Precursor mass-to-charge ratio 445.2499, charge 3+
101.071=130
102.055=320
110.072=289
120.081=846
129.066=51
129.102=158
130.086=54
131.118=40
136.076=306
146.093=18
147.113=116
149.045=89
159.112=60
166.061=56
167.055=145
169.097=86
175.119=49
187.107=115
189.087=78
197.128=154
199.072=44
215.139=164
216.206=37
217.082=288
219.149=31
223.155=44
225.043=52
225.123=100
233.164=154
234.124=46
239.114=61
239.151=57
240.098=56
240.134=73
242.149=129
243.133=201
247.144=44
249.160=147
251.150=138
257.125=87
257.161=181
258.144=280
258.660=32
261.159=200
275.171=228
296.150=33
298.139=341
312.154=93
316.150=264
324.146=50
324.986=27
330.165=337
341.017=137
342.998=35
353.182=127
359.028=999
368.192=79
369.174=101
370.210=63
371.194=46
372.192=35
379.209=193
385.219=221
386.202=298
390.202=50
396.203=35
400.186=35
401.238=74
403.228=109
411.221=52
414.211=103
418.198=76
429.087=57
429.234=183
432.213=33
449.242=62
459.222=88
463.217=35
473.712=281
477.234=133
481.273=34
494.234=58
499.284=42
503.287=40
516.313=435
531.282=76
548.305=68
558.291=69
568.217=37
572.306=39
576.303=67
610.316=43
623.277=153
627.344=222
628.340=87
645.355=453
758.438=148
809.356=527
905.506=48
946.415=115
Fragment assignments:
147.113  y1
275.171  y2
403.228  y3
516.313  y4
258.660  y4++
645.355  y5
758.438  y6
905.506  y7
187.107  b2
316.150  b3
429.234  b4
576.303  b5
129.102  y1-H2O
130.086  y1-NH3
257.161  y2-H2O
258.144  y2-NH3
385.219  y3-H2O
386.202  y3-NH3
499.284  y4-NH3
627.344  y5-H2O
169.097  b2-H2O
298.139  b3-H2O
411.221  b4-H2O
558.291  b5-H2O
159.112  a2
401.238  a4
548.305  a5
312.154  internal SEL-H2O
330.165  internal SEL
353.182  internal ELQ-H2O
370.210  internal LQQ
371.194  internal ELQ
372.192  internal ELF-H2O
390.202  internal ELF
477.234  internal SELF
503.287  internal ELFL
101.071  imm Q
102.055  imm E
120.081  imm F
Candidate peptides: {"VSELFLELQQK": 0.99}
Mods: none
Precursor mass error: -0.8 ppm
Cleavages seen: 9 of 10
Protein's organism: Streptococcus mutans
Observed mass: 1332.728 Da
Stretches of unproven order: V1-S2
Probable co-eluting peptide: LYLHWEDFGR/3 at m/z 445.89, with y1 175.119, y3 379.209, y4 494.234, y5 623.277, y6 809.356, y7 946.415

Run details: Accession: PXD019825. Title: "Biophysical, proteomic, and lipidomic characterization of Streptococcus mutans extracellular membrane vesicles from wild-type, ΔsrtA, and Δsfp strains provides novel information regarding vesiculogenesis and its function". The material is from Streptococcus mutans serotype C. Conditions of this sample: material: cytoplasmic membrane; medium: Terleckyj defined medium; genotype: sfp deletion. The proteins had been digested by trypsin. MS instrument: Q Exactive HF.